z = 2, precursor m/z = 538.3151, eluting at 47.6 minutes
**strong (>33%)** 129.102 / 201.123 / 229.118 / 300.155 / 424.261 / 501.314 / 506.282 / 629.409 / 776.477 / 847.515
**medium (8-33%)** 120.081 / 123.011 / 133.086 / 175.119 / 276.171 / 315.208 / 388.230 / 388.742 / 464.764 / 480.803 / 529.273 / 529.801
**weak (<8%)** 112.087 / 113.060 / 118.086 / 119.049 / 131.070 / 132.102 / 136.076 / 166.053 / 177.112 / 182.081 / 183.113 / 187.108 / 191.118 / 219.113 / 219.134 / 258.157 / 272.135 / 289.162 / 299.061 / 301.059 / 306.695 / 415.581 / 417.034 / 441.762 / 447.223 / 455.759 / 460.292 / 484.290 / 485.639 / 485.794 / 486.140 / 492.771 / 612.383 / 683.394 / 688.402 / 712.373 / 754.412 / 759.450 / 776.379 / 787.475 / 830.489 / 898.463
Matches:
  DIAFKIVNR (99%)
Modifications: none
Formula: C49H82N14O13
Calculated monoisotopic mass: 1074.6186 Da
Cleavages seen: 8 of 8
Protein: Splicing factor Cactin (CACTIN, Q8WUQ7)
Annotated peaks: 112.087 -> imm(R-17); 120.081 -> imm(F); 175.119 -> y1; 191.118 -> AF-28 internal; 201.123 -> a2; 219.113 -> AF internal; 229.118 -> b2; 272.135 -> y2-17; 276.171 -> FK internal; 289.162 -> y2; 300.155 -> b3; 306.695 -> y5-17(2+); 315.208 -> y5(2+); 388.230 -> y3; 388.742 -> y6(2+); 424.261 -> y7(2+); 447.223 -> b4; 460.292 -> IAFK internal; 480.803 -> y8(2+); 484.290 -> y4-17; 501.314 -> y4; 529.801 -> precursor-17(2+); 612.383 -> y5-17; 629.409 -> y5; 688.402 -> b6; 759.450 -> y6-17; 776.477 -> y6; 787.475 -> b7; 830.489 -> y7-17; 847.515 -> y7

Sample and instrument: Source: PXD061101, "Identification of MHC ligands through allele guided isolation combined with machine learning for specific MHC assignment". Sample origin: Homo sapiens. Conditions of this sample: strain: LP-1; material: cell line MHC class I immunopeptides; extract: 20% acetonitrile C18 elution. The peptides under study were measured in the absence of a protease digestion step. Acquisition: HCD on Q Exactive.